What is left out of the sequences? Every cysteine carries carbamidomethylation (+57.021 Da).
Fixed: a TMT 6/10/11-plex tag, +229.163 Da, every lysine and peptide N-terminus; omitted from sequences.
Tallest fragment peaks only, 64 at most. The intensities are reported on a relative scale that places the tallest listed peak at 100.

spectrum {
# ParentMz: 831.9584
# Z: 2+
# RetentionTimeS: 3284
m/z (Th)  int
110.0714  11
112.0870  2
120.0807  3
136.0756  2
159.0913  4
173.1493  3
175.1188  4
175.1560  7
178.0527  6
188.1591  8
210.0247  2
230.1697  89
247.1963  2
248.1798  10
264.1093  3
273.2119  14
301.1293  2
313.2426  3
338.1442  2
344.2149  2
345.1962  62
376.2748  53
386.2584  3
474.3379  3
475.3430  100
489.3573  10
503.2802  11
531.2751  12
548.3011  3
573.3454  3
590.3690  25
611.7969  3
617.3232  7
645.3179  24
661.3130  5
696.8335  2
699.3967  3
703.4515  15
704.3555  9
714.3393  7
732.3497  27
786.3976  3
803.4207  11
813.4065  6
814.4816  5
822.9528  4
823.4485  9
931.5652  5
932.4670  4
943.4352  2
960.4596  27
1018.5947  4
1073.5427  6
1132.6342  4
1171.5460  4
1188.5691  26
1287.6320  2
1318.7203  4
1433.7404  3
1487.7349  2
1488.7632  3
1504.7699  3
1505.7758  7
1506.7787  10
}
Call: DWNSVEIDVK
Match probability: 0.99
PTMs: only the fixed ones
Molecular formula: C69[13C]8H121N15[15N]2O23
Calculated monoisotopic mass: 1661.9030 Da
Measured neutral mass: 1661.902 Da
Order not shown by the fragments: V5-E6
Identified fragments:
376.2748 y1
475.3430 y2
590.3690 y3
703.4515 y4
931.5652 y6
1018.5947 y7
1132.6342 y8
1318.7203 y9
345.1962 b1
531.2751 b2
645.3179 b3
732.3497 b4
960.4596 b6
1073.5427 b7
1188.5691 b8
1287.6320 b9
573.3454 y3-NH3
814.4816 y5-H2O
714.3393 b4-H2O
813.4065 b5-H2O
943.4352 b6-NH3
1171.5460 b8-NH3
503.2802 a2
617.3232 a3
704.3555 a4
932.4670 a6
822.9528 parent-H2O²⁺
823.4485 parent-NH3²⁺
301.1293 int(WN)
159.0913 immonium W
230.1697 tag ion

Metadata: The digestion used trypsin.